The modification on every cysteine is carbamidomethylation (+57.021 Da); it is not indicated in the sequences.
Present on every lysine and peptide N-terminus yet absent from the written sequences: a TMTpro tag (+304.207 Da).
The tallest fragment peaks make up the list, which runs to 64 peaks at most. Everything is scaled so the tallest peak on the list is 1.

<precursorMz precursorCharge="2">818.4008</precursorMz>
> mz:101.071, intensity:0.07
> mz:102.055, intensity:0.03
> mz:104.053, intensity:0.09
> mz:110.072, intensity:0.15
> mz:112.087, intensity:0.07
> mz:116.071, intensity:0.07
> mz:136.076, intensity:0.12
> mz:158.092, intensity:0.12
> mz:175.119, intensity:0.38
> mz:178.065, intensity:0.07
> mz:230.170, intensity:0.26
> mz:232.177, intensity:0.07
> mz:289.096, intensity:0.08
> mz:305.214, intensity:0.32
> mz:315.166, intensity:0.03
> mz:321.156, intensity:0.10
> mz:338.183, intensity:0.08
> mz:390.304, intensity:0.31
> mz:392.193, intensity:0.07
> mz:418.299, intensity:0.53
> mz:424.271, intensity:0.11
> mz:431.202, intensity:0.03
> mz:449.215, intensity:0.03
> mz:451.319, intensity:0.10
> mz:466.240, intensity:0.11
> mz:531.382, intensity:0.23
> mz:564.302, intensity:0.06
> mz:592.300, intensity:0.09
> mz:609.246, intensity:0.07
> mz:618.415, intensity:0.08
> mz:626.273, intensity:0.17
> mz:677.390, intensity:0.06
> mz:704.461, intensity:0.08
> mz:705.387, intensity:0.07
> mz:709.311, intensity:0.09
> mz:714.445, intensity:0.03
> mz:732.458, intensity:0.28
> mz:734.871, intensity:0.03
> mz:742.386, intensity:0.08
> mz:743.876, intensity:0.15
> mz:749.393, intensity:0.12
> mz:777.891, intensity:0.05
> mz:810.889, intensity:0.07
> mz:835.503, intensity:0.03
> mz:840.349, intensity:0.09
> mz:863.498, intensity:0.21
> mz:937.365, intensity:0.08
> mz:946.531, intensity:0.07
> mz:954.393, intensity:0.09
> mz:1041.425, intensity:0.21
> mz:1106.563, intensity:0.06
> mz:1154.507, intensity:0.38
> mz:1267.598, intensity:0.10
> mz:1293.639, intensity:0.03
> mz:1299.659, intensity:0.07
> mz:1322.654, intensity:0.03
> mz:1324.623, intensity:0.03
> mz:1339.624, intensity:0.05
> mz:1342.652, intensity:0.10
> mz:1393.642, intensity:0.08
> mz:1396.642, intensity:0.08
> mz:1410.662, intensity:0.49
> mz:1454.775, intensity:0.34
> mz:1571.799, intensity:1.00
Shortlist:
* LLSNMM(+15.99)CQYR: 0.95
Elemental formula: C62[13C]7H115N17[15N]2O20S3 | Precursor mass error: -2.0 ppm | Share of listed intensity explained: 51% | Observed mass: 1634.787 Da | Order taken from the database: none
Peak annotations:
* 175.119 = y_1 +R
* 338.183 = y_2 +Y
* 466.240 = y_3 +Q
* 626.273 = y_4 +C
* 418.299 = b_1 +L
* 531.382 = b_2 +L
* 618.415 = b_3 +S
* 732.458 = b_4 +N
* 863.498 = b_5 +M
* 158.092 = y_1-NH3
* 321.156 = y_2-NH3
* 449.215 = y_3-NH3
* 609.246 = y_4-NH3
* 709.311 = y_5-CH4SO
* 840.349 = y_6-CH4SO
* 954.393 = y_7-CH4SO
* 1041.425 = y_8-CH4SO
* 1154.507 = y_9-CH4SO
* 714.445 = b_4-H2O
* 946.531 = b_6-CH4SO
* 1106.563 = b_7-CH4SO
* 390.304 = a_1
* 704.461 = a_4
* 835.503 = a_5
* 315.166 = internal LSN
* 101.071 = imm(Q)
* 104.053 = imm(M)
* 112.087 = imm(R-NH3)
* 136.076 = imm(Y)
* 305.214 = cleaved tag

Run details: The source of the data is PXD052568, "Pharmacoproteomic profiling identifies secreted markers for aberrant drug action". The biological source of the sample is Homo sapiens. Secretome or cell samples prepared by SP3 with trypsin/LysC digestion, TMT or TMTpro labelling, and high-pH reversed-phase fractionation. Nano-LC C18 (50 cm) separation, data-dependent HCD on Q Exactive or Orbitrap Fusion Lumos. The sample: strain: HepaRG. Digested with trypsin.